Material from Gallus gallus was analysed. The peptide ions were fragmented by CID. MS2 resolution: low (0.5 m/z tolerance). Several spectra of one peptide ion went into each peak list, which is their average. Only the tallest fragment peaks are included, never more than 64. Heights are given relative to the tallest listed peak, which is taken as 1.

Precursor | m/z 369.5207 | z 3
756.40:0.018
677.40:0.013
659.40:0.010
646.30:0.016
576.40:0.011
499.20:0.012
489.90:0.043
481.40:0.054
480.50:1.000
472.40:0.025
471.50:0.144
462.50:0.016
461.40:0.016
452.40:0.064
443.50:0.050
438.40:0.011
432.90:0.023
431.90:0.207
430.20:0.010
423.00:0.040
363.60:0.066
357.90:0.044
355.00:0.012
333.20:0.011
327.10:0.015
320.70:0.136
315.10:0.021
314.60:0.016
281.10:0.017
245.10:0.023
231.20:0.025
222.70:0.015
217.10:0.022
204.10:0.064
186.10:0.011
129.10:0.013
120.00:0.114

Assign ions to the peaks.
- 204.10: y2
- 231.20: y4++
- 431.90: y8++
- 480.50: y9++
- 320.70: y9+++
- 245.10: b2
- 452.40: b8++
- 217.10: a2
- 471.50: y9-H2O++ or b9-H2O++
- 363.60: precursor-H2O+++
- 120.00: Imm-F

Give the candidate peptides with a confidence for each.
FPNATDKEGK
Probability: 99%

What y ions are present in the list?
y2, y4, y8 and y9.

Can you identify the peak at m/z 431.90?
m/z 431.90 is due to y8++, that is, the last 8 residues (NATDKEGK), charge 2+.

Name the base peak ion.
It is y9++ at m/z 480.50: the last 9 residues (PNATDKEGK), charge 2+.

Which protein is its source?
Ovomucoid (P01005), residues 32 to 41.